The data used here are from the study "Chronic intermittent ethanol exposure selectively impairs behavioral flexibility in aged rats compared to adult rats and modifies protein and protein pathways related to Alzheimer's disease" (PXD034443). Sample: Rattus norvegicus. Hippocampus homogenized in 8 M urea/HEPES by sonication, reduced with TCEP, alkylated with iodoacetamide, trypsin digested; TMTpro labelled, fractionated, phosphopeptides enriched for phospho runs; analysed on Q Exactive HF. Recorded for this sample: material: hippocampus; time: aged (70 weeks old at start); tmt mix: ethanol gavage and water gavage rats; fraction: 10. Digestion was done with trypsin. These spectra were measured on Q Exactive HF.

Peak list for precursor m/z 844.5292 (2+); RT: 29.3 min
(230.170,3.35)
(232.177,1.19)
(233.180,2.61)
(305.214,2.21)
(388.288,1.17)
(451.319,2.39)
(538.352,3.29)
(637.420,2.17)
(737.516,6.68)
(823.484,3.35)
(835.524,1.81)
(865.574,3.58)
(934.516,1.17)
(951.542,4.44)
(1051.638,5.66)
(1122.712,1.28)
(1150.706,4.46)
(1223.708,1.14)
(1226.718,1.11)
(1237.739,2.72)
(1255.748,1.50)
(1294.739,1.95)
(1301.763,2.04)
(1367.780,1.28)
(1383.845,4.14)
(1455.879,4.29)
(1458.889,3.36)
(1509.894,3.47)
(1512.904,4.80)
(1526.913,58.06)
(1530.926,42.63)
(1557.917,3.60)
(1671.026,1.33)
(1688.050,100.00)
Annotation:
mz,ion
451.32,y1
538.35,y2
637.42,y3
823.48,y5
951.54,y6
737.52,b1
865.57,b2
1051.64,b4
1150.71,b5
1237.74,b6
934.52,y6-NH3
1122.71,a5
835.52,precursor-H2O++
1688.05,precursor
305.21,whole tag
Assignment: [TMTpro]-K[TMTpro]QGEVSK[TMTpro]
Assignment confidence: 90%
Mass error: -0.7 ppm | Protein's organism: Rattus norvegicus | Neutral mass: 1687.044 Da